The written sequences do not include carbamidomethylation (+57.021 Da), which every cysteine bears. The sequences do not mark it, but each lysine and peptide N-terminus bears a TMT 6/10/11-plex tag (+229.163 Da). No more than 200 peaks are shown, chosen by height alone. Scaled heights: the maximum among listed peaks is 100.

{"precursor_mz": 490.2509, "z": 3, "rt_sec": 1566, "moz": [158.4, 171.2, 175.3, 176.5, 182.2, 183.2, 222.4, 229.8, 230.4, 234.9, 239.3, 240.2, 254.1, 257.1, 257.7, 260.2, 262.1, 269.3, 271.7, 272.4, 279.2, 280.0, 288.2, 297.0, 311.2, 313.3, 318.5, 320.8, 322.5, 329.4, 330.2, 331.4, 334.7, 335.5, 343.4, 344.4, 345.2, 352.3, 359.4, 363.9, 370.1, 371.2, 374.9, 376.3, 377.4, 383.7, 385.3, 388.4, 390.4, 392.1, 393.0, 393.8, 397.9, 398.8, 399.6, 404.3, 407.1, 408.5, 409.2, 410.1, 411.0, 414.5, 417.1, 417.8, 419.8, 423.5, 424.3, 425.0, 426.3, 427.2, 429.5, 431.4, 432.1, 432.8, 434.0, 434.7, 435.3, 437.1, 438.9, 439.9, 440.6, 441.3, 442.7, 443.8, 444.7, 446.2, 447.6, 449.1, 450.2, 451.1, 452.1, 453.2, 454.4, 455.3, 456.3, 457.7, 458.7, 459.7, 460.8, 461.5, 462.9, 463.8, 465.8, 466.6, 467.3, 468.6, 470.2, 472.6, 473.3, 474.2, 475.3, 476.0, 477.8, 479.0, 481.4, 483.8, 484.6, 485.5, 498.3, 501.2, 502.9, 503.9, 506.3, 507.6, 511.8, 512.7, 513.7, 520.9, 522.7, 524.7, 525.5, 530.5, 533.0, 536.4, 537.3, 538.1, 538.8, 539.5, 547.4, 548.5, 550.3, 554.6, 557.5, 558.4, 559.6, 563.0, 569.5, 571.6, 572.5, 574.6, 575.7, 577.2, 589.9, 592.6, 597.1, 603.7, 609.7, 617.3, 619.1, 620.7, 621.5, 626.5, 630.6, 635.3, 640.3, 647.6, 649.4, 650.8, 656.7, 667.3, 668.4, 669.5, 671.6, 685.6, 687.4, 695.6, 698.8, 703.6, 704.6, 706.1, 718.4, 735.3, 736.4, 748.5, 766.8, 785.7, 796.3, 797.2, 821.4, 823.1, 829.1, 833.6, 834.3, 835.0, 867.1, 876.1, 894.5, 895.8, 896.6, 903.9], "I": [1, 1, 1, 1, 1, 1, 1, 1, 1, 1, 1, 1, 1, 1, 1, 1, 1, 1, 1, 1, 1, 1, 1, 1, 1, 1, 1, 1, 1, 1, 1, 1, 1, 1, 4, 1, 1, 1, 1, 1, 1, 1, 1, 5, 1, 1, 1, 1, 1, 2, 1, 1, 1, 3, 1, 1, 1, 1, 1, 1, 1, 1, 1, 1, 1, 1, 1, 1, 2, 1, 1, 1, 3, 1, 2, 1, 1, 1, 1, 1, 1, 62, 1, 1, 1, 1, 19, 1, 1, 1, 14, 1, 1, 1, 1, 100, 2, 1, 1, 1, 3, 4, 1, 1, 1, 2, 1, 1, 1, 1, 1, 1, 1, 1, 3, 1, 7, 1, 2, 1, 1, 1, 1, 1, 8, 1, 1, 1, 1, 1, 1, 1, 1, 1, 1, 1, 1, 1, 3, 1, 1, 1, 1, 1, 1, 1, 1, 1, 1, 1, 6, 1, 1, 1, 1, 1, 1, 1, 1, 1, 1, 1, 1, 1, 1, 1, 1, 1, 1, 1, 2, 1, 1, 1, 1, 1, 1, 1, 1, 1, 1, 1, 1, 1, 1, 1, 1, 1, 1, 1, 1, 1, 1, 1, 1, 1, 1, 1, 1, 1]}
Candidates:
  THS[+79.9663]MQQAK, favoured, 80%
  T[+79.9663]HSMQQAK, outside chance, 20%
Same sequence; the site is what is uncertain.
Species: Mus musculus | Observed mass: 1467.731 Da
Peak annotations, taking the likeliest candidate: b5-H3PO4^2+ 398.8, y2 447.6, p-H3PO4^3+ 457.7, b6-H3PO4^2+ 462.9, p-H2O^3+ 484.6, b7-H3PO4^2+ 498.3, b6^2+ 511.8, b7^2+ 547.4, y3 575.7

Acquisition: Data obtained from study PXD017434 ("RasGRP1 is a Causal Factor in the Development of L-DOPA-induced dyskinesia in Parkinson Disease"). The sample comes from Mus musculus. Sample details: material: striatum; treatment: L-DOPA; extract: phosphopeptide enrichment (Fe-NTA). Digest: trypsin. The fragmentation method was CID, and the measurements were made on Orbitrap Fusion. Fragment masses are of low resolution, good to about 0.5 m/z.